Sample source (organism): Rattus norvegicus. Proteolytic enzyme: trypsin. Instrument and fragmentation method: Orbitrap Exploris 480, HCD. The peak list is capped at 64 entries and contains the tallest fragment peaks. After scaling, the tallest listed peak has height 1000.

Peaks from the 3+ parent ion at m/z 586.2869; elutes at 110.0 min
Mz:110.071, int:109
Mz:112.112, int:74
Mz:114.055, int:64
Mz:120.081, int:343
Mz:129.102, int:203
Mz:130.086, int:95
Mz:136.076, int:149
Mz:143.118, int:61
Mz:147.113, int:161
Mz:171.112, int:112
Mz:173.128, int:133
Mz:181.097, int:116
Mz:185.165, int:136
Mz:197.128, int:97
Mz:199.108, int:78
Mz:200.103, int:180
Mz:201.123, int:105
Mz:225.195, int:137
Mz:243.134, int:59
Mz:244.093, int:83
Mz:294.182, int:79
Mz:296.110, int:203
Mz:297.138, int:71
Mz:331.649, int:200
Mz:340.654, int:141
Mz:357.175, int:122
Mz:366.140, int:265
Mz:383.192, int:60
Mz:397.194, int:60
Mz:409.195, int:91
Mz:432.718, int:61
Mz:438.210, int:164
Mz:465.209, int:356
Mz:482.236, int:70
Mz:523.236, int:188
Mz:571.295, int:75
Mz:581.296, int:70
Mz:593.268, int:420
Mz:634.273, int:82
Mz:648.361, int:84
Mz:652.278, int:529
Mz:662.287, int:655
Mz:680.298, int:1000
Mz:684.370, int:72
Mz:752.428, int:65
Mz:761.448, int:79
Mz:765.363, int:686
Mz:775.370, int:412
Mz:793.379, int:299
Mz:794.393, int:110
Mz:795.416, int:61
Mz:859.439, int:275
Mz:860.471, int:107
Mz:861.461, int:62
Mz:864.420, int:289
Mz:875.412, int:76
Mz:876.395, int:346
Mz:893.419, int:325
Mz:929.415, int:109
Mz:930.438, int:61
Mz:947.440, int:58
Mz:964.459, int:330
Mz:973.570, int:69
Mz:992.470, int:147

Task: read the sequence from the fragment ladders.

A precursor at m/z 586.2869 with charge 3+ means a neutral mass of 1755.839 Da.

Beginning at water plus a proton (19.018), read the y ions from the C-terminus:
y1 147.113: +128.095 = K
y2 296.110: +148.997 = C(+45.99)
y3 409.195: +113.085 = L/I
y4 523.236: +114.041 = N
y5 652.278: +129.042 = E
y6 765.363: +113.085 = L/I
y7 893.419: +128.056 = Q
y8 964.459: +71.040 = A
Gap from the last y ion to MH+: 792.39 = a stretch of undetermined residues

Starting from a proton (1.007), the b series reads from the N-terminus:
b1 114.055: +113.048 = A with the terminal +42.01
b3 366.140: +252.085 = possibly D + H (order not shown)
b4 465.209: +99.069 = V
b5 593.268: +128.059 = Q
b6 680.298: +87.030 = S
b7 793.379: +113.081 = L/I
b8 864.420: +71.041 = A
b9 992.470: +128.050 = Q

The steps fix [Acetyl]-A<252.085>VQSLAQLENLC[Methylthio]K, where a mass stands for residues that they leave open. L is written for L/I.

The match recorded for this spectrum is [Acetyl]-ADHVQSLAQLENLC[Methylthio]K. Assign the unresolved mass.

The gap of 252.085 is DH, calculated 252.086.
The peptide's calculated mass is 1755.828 Da.

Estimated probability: 0.99
Ions assigned: 147.113 is y1, 296.110 is y2, 409.195 is y3, 523.236 is y4, 652.278 is y5, 765.363 is y6, 893.419 is y7, 964.459 is y8, 114.055 is b1, 366.140 is b3, 465.209 is b4, 593.268 is b5, 297.138 is b5^2, 680.298 is b6, 340.654 is b6^2, 793.379 is b7, 397.194 is b7^2, 864.420 is b8, 432.718 is b8^2, 992.470 is b9, 129.102 is y1-18, 130.086 is y1-17, 634.273 is y5-18, 875.412 is y7-18, 876.395 is y7-17, 438.210 is y7-18^2, 947.440 is y8-17, 662.287 is b6-18, 331.649 is b6-18^2, 775.370 is b7-18, 173.128 is internal-SL-28, 200.103 is internal-AQ, 201.123 is internal-SL, 243.134 is internal-LE, 244.093 is internal-EN, 357.175 is internal-LEN, 110.071 is imm H